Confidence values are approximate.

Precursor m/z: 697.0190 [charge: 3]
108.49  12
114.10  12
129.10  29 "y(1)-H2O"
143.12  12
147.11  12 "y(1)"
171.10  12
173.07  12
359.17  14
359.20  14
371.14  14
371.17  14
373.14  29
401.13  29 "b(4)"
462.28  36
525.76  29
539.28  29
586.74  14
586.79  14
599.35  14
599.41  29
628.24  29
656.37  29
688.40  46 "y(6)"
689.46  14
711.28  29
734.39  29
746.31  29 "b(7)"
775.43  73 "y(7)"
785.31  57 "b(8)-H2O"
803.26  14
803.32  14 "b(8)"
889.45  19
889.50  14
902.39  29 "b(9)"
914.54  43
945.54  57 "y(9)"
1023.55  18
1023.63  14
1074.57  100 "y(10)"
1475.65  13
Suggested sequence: [Gln->pyro-Glu]-QSDSPFTGVLEGLSLNSVQK
Confidence in the match: good, 90%
Chemical formula: C91H145N23O33
Calculated mass: 2088.0375 Da
Precursor mass error: -1.1 ppm
Matched intensity: 45%
Backbone bonds with an ion: 9 of 19
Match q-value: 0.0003
Observed mass: 2088.035 Da
Order not fixed by the main ion series: Q1-S4, P5-T7, G12-L13, L15-Q19

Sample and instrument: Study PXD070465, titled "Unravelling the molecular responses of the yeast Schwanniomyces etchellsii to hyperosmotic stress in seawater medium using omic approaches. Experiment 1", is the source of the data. Recorded for this sample: organism: Schwanniomyces etchellsii; strain: CECT 11406; material: yeast cells. Proteolysis was carried out with trypsin. The mass spectrometer used for acquisition was TripleTOF 6600+.